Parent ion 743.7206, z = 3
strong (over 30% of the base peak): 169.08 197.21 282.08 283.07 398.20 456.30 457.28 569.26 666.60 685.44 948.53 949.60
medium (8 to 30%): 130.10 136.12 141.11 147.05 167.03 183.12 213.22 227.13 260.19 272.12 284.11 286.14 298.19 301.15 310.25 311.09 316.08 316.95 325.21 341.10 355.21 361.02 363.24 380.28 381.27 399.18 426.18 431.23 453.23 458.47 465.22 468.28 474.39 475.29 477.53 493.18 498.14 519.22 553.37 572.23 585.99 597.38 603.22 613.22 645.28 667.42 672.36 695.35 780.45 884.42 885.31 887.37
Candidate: TS(ph)STDLSDIPALPANPIPVIK
Estimated confidence: long shot
Also possible: TSS(ph)TDLSDIPALPANPIPVIK [long shot]; TSST(ph)DLSDIPALPANPIPVIK [long shot]; T(ph)SSTDLSDIPALPANPIPVIK [long shot]
Source protein: Poly(A) polymerase alpha (Papola, Q61183) | Position in protein: 710-730 | Protein's organism: Mus musculus | Neutral mass: 2228.140 Da
Assigned peaks, taking the likeliest candidate: y1+ (147.05), y2+ (260.19), y4+ (456.30), y5+ (569.26), b5+ (572.23), y6+ (666.60), b6+ (685.44), y7+ (780.45), y9+ (948.53)

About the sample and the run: The origin of the sample is Mus musculus. Instrument: Orbitrap Fusion Lumos. Low-resolution MS/MS; allow 0.5 m/z on fragment masses.